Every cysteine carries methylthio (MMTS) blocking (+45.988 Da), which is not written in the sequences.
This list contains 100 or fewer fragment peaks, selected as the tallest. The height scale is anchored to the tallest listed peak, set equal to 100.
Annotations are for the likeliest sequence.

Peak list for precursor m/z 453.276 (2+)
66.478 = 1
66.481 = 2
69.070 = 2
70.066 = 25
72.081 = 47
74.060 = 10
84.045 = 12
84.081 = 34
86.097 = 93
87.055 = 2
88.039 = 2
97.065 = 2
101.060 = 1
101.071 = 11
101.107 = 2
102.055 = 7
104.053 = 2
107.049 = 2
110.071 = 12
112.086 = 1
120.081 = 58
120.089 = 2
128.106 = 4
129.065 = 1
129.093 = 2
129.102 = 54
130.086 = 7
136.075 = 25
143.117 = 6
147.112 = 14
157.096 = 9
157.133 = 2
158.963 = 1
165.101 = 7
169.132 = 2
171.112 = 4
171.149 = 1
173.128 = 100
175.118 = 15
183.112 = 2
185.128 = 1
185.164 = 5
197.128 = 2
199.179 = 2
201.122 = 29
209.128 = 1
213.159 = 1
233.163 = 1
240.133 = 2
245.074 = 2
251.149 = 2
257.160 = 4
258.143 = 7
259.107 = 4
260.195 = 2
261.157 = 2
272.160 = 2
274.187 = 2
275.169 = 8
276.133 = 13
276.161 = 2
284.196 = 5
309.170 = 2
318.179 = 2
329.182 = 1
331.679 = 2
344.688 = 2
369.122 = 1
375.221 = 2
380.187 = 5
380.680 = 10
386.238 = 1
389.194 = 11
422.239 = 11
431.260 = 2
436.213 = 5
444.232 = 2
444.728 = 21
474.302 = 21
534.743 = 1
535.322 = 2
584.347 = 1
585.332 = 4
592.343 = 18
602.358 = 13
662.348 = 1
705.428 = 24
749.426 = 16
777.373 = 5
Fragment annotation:
| m/z | ion |
|---|---|
| 147.112 | y1 |
| 275.169 | y2 |
| 422.239 | y3 |
| 535.322 | y4 |
| 592.343 | y5 |
| 705.428 | y6 |
| 201.122 | b2 |
| 129.102 | y1-H2O |
| 130.086 | y1-NH3 |
| 257.160 | y2-H2O |
| 258.143 | y2-NH3 |
| 183.112 | b2-H2O |
| 74.060 | a1 |
| 173.128 | a2 |
| 143.117 | IG-CO internal |
| 171.112 | IG internal |
| 185.164 | VI-CO internal |
| 213.159 | VI internal |
| 233.163 | IF-CO internal |
| 261.157 | IF internal |
| 276.133 | FQ internal |
| 284.196 | IGI internal |
| 318.179 | GIF internal |
| 72.081 | V immonium |
| 84.045 | Q-NH3 immonium |
| 84.081 | K-NH3 immonium |
| 86.097 | L/I immonium |
| 101.071 | Q immonium |
| 101.107 | K immonium |
| 120.081 | F immonium |
Candidate: TVIGIFQK
How sure: almost certain, 99%
Other contenders: nothing close
Chemical formula: C43H72N10O11; Calculated mass: 904.5382 Da; Share of listed intensity explained: 67%; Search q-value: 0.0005; Source protein: Phosphatidylinositol transfer protein SFH5 (SFH5, P47008); Species: Saccharomyces cerevisiae; Neutral mass: 904.537 Da; Stretches of unproven order: T1-V2

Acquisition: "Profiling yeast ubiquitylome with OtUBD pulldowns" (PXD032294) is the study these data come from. Origin (species): Saccharomyces cerevisiae. Sample conditions: material: whole cell lysate, affinity pulldown eluate; medium: YPD; time: mid-exponential phase. The protease used was trypsin. Spectra from Q Exactive.